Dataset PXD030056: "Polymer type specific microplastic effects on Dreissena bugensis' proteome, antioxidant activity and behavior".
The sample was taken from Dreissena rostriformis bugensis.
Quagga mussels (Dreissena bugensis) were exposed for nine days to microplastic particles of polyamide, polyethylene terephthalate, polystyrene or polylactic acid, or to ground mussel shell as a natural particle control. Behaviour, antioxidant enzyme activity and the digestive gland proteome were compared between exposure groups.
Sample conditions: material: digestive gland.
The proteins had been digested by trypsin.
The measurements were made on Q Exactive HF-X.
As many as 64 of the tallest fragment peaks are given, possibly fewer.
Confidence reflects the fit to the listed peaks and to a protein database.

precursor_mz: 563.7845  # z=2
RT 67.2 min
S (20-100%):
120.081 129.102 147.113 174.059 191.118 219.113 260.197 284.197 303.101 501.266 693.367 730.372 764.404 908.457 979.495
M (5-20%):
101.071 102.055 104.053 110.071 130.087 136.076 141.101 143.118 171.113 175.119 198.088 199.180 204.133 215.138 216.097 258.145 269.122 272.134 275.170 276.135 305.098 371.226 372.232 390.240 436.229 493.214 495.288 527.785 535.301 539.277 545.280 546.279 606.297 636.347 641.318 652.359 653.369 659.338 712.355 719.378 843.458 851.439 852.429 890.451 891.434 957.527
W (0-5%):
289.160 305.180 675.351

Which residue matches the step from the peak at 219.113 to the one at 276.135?
The match is glycine (G): gap 57.022, residue mass 57.021.

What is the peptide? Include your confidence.
FAGSAGTVFNR, 0.99

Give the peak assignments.
120.08 is immonium F; 175.12 is y1+; 191.12 is a2+; 198.09 is int. AGS-H2O; 216.10 is int. AGS; 219.11 is b2+; 258.15 is int. GTV; 272.13 is y2-NH3+; 276.14 is b3+; 289.16 is y2+; 436.23 is y3+; 535.30 is y4+; 636.35 is y5+; 675.35 is y6-H2O+; 693.37 is y6+; 764.40 is y7+; 851.44 is y8+; 890.45 is y9-H2O+; 891.43 is y9-NH3+; 908.46 is y9+; 979.50 is y10+

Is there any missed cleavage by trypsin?
Count: 0.

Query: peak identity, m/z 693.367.
The peak at m/z 693.367 is assigned to y6+, which represents the last 6 residues (GTVFNR), charge 1+.

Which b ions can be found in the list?
b2 and b3.

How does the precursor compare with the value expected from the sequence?
With a calculated m/z of 563.7856, the error comes to -2.0 ppm.